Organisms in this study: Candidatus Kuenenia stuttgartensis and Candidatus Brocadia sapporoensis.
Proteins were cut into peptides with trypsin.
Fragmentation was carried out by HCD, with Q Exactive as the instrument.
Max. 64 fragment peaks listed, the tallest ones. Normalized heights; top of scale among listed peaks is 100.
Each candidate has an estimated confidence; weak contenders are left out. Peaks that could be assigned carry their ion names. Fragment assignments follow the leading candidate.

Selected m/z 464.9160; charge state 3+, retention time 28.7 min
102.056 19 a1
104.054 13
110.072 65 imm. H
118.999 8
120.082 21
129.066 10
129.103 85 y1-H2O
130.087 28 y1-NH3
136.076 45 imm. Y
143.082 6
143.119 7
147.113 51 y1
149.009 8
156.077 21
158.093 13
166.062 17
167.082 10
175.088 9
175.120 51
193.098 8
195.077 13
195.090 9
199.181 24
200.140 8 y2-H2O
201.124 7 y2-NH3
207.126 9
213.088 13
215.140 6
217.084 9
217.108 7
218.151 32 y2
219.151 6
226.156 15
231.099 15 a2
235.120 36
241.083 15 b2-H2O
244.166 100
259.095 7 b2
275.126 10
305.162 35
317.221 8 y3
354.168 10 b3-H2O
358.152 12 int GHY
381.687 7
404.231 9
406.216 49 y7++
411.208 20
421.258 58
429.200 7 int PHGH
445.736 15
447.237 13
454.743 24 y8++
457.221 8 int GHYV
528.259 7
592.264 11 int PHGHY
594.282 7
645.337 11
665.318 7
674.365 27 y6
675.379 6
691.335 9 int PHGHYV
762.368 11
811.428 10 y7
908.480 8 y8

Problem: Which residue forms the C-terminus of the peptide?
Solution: Lysine [K].

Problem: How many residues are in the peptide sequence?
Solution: It has 12 residues.

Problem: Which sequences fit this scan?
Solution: EELLPHGHYVAK
Probability: 0.99

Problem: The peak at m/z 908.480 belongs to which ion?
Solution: The annotation at m/z 908.480 is y8, which stands for the last 8 residues (PHGHYVAK), charge 1+.